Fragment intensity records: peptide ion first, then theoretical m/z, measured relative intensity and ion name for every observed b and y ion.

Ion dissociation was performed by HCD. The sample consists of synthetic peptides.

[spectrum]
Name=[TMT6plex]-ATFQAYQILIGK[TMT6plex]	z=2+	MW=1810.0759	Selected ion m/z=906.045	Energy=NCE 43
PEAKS
[301.207, 6899] (b1) / [376.276, 3899] (y1) / [402.255, 7402] (b2) / [433.297, 9901] (y2) / [546.381, 4799] (y3) / [549.323, 5600] (b3) / [659.465, 3798] (y4) / [677.382, 9999] (b4)
[748.419, 8300] (b5) / [772.549, 1500] (y5) / [900.608, 700] (y6) / [911.482, 4499] (b6) / [1039.541, 5600] (b7) / [1063.671, 600] (y7) / [1134.708, 600] (y8) / [1152.625, 1999] (b8)
[1265.709, 600] (b9)

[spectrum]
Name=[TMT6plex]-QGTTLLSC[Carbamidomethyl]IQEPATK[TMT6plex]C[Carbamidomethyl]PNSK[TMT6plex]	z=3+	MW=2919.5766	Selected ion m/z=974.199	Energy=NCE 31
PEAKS
[358.229, 1573] (b1) / [376.276, 1686] (y1) / [415.250, 225] (b2) / [463.308, 337] (y2) / [516.298, 674] (b3) / [596.350, 674] (y6++) / [617.346, 1011] (b4) / [646.873, 1124] (y7++)
[674.403, 2697] (y4) / [730.430, 2922] (b5) / [730.918, 9999] (y9++) / [795.440, 1910] (y10++) / [834.434, 2023] (y5) / [843.514, 2247] (b6) / [859.469, 1349] (y11++) / [916.011, 674] (y12++)
[930.546, 1349] (b7) / [996.026, 787] (y13++) / [1039.542, 1573] (y14++) / [1044.082, 1910] (b15++) / [1090.576, 1349] (b8) / [1096.084, 1236] (y15++) / [1124.098, 1686] (b16++) / [1152.626, 562] (y16++)
[1191.692, 899] (y6) / [1203.150, 787] (y17++) / [1203.661, 2135] (b9) / [1229.645, 562] (b18++) / [1253.674, 337] (y18++) / [1273.161, 787] (b19++) / [1282.185, 2023] (y19++) / [1292.740, 674] (y7)
[1331.719, 1236] (b10) / [1363.777, 337] (y8) / [1589.872, 449] (y10)

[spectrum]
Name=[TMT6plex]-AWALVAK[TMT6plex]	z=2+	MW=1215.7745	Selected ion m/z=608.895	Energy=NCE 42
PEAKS
[301.207, 9999] (b1) / [376.276, 4899] (y1) / [447.313, 6298] (y2) / [487.287, 5497] (b2) / [546.381, 3601] (y3) / [558.324, 7402] (b3) / [659.465, 2199] (y4) / [671.408, 5200] (b4)
[730.502, 2099] (y5) / [770.476, 2199] (b5) / [841.513, 700] (b6) / [916.582, 1100] (y6)

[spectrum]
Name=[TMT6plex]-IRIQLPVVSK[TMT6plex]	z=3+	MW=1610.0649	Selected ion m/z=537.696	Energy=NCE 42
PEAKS
[250.181, 1999] (b2++) / [306.723, 600] (b3++) / [343.254, 600] (b1) / [370.753, 5000] (b4++) / [376.276, 3300] (y1) / [379.752, 500] (y5++) / [427.295, 2199] (b5++) / [463.308, 9999] (y2)
[475.821, 7001] (b6++) / [499.355, 600] (b2) / [525.355, 3601] (b7++) / [562.376, 9198] (y3) / [574.889, 1100] (b8++) / [612.439, 1400] (b3) / [618.406, 500] (b9++) / [634.916, 200] (y9++)
[661.445, 2800] (y4) / [740.498, 1700] (b4) / [758.497, 5698] (y5) / [853.582, 1200] (b5) / [871.581, 500] (y6) / [950.635, 100] (b6) / [999.640, 100] (y7) / [1049.703, 900] (b7)
[1112.724, 200] (y8) / [1148.772, 400] (b8) / [1235.804, 200] (b9)

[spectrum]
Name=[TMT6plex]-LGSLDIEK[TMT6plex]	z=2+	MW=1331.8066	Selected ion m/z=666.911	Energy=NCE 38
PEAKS
[343.254, 3798] (b1) / [376.276, 5000] (y1) / [400.276, 1600] (b2) / [487.308, 2700] (b3) / [505.318, 2900] (y2) / [600.392, 1400] (b4) / [618.402, 7099] (y3) / [715.419, 9999] (b5)
[733.429, 2300] (y4) / [828.503, 1700] (b6) / [846.513, 1000] (y5) / [933.545, 900] (y6) / [957.545, 2199] (b7) / [990.567, 4299] (y7)